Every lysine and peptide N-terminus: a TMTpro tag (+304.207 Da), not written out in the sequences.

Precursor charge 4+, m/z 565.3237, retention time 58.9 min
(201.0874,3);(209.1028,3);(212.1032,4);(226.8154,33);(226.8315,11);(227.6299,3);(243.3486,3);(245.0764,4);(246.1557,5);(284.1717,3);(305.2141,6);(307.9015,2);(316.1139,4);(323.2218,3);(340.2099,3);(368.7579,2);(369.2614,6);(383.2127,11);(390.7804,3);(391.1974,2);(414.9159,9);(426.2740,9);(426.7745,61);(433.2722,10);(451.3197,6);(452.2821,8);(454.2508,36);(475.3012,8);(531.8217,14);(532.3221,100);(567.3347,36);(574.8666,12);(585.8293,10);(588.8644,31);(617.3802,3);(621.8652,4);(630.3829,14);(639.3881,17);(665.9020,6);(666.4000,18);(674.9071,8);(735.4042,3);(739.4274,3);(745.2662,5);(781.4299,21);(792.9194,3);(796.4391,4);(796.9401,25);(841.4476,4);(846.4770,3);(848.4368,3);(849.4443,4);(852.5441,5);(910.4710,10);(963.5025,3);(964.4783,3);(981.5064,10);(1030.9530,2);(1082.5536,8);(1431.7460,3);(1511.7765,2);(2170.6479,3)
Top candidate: KDPNLTAEDVIAHAR (confidence 0.99)
Modifications: only the fixed ones | Formula: C86[13C]14H166N24[15N]4O30 | Intensity explained: 72% | Bonds covered: 13 of 14 | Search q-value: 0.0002 | From protein: Long-chain-fatty-acid--CoA ligase (fadD, Q6MM42) | Protein's organism: Bdellovibrio bacteriovorus | Precursor neutral mass: 2257.266 Da | Residues whose order the peaks leave open: A14-R15
Peak labels:
201.0874: internal-AE
209.1028: internal-AH
212.1032: internal-PN
227.6299: y4++
245.0764: internal-ED
246.1557: y2
284.1717: y5++
305.2141: whole tag
316.1139: internal-AED
369.2614: b1++
383.2127: y3
426.7745: b2++
454.2508: y4
475.3012: b3++
532.3221: b4++
567.3347: y5
588.8644: b5++
630.3829: b6-H2O++
639.3881: b6++
665.9020: b7-H2O++
666.4000: y6
674.9071: b7++
739.4274: b8++
781.4299: y7
796.9401: b9++
846.4770: b10++
852.5441: b2
910.4710: y8
963.5025: y9-H2O
964.4783: y9-NH3
981.5064: y9
1082.5536: y10

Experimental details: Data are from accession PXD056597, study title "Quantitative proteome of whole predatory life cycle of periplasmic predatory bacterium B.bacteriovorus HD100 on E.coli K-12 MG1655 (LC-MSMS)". The sample analysed here came from Bdellovibrio bacteriovorus HD100. Conditions of this sample: strain: HD100 and K-12 MG1655; material: cell pellet; genotype: wild type; medium: Ca/HEPES buffer. Peptides were produced with trypsin as the protease. Data acquired on Orbitrap Fusion Lumos.